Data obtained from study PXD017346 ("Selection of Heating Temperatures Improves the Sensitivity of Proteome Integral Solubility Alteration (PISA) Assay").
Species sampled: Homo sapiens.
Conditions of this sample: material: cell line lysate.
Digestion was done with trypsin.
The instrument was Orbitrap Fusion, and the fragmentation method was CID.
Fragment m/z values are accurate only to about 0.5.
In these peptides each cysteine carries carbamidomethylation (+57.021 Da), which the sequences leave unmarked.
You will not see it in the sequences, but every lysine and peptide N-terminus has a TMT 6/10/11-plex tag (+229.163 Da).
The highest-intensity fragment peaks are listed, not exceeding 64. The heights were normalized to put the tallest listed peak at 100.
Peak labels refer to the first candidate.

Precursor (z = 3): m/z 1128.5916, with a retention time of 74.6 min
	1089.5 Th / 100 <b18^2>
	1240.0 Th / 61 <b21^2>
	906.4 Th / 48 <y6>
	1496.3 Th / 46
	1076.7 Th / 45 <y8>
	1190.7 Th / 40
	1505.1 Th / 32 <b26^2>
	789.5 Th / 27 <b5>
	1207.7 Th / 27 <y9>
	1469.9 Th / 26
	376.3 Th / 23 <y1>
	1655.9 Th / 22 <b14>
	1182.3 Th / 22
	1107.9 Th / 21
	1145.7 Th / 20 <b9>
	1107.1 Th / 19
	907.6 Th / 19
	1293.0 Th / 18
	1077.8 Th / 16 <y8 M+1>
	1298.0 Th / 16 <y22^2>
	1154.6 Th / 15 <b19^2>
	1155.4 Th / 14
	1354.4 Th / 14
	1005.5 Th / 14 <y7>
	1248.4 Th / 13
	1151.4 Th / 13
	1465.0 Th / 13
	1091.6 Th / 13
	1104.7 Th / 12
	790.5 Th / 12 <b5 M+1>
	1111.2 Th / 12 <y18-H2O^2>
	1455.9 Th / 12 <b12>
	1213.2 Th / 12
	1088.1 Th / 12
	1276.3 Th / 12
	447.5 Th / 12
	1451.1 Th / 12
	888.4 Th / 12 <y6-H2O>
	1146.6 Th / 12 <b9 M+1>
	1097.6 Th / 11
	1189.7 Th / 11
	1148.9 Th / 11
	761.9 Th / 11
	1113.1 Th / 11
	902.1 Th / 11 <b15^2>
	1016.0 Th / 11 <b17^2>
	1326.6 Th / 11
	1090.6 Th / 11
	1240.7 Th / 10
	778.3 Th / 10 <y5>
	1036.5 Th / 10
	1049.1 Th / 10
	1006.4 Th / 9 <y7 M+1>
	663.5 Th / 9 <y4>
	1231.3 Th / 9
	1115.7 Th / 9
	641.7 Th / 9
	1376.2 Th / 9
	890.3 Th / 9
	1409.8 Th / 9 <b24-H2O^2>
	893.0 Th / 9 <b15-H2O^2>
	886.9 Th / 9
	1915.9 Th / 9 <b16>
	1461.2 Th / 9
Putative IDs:
#1 LM[+15.9949]TVVSGPDPVNTVFLNFMAVQDDTAK: almost certain, 99%
PTMs: oxidation on M2
Monoisotopic mass: 3382.7558 Da
Precursor mass error: -0.8 ppm
Cleavages seen: 14 of 26
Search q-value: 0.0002
Taxon: Homo sapiens
Neutral mass: 3382.753 Da
Residues whose order the peaks leave open: L1-V5, S6-D9, P10-N12, T13-V14, D24-A26